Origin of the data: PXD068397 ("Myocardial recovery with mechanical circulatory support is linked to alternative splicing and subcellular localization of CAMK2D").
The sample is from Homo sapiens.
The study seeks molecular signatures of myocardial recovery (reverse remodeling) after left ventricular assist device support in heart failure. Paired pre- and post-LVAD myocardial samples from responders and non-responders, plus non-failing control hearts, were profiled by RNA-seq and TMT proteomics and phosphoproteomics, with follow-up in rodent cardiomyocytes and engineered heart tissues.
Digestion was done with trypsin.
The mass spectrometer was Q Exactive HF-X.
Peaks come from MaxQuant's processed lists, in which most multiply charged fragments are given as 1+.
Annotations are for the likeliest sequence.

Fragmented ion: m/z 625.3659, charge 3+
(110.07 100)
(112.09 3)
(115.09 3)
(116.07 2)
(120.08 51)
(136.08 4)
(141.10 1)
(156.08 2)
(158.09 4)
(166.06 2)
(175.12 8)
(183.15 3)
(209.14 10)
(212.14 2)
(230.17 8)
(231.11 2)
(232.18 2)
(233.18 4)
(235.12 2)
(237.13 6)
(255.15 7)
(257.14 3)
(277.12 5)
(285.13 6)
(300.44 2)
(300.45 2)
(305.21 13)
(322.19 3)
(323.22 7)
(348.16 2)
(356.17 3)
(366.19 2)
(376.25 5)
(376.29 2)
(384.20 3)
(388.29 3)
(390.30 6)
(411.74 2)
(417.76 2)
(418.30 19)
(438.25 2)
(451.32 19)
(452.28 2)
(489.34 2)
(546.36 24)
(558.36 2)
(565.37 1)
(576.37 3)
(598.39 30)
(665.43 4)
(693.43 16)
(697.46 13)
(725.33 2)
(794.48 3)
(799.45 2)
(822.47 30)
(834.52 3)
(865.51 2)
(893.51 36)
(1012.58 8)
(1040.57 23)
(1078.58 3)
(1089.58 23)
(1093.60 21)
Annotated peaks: y1 = 451.32 | y2 = 598.39 | y3 = 697.46 | y4 = 834.52 | y4^2 = 417.76 | b1 = 418.30 | b2 = 546.36 | b3 = 693.43 | b4 = 822.47 | b5 = 893.51 | b6 = 1040.57 | a1 = 390.30 | a3 = 665.43 | a4 = 794.48 | a5 = 865.51 | a6 = 1012.58 | internal-HV-CO = 209.14 | internal-HV = 237.13 | internal-FH-CO = 257.14 | internal-FE = 277.12 | internal-FH = 285.13 | internal-FEA = 348.16 | internal-AFH = 356.17 | internal-FHV = 384.20 | immonium H = 110.07 | immonium F = 120.08 | cleaved tag = 305.21
Interpretation: (tmtpro)-IQFEAFHVFK(tmtpro) 0.99
Formula: C79[13C]14H138N16[15N]4O20 | Theoretical neutral mass: 1873.0747 Da | Cleavages seen: 9 of 9 | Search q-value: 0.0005 | Residues whose order the peaks leave open: none